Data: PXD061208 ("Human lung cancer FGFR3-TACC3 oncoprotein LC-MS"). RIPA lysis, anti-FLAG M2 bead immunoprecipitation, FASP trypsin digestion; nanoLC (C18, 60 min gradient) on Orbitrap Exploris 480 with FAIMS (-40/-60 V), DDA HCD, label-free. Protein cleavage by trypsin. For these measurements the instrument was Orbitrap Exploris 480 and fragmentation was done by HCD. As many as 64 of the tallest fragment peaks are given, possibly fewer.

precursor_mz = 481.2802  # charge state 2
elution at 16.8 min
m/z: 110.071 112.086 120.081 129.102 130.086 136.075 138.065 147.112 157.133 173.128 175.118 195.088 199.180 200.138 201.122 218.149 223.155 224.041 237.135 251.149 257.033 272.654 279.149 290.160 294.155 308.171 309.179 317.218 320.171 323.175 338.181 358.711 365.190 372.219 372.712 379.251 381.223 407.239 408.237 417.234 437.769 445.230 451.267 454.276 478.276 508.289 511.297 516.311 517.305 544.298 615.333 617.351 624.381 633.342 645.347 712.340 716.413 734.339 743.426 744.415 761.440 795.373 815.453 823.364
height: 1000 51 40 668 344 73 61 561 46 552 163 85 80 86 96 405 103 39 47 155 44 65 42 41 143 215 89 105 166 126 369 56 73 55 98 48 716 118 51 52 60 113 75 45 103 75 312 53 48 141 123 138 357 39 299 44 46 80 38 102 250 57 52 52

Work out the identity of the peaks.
[(147.112, "y1 +K"), (218.149, "y2 +A"), (317.218, "y3 +V"), (454.276, "y4 +H"), (511.297, "y5 +G"), (624.381, "y6 +L"), (761.440, "y7 +H"), (381.223, "y7++"), (437.769, "y8++ +L"), (201.122, "b2 +SL"), (338.181, "b3 +H"), (451.267, "b4 +L"), (508.289, "b5 +G"), (645.347, "b6 +H"), (323.175, "b6++"), (744.415, "b7 +V"), (372.712, "b7++"), (815.453, "b8 +A"), (129.102, "y1-H2O"), (130.086, "y1-NH3"), (200.138, "y2-H2O"), (320.171, "b3-H2O"), (173.128, "a2"), (617.351, "a6"), (195.088, "internal-GH"), (223.155, "internal-LH-CO"), (237.135, "internal-HV"), (251.149, "internal-LH"), (294.155, "internal-GHV"), (308.171, "internal-HLG"), (365.190, "internal-GHVA"), (407.239, "internal-LGHV"), (445.230, "internal-HLGH"), (110.071, "imm. H")]

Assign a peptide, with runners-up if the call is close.
1. SLHLGHVAK: 0.99

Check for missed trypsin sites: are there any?
Zero missed sites.

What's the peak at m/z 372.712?
The peak at m/z 372.712 is b7++: the first 7 residues (SLHLGHV), charge 2+.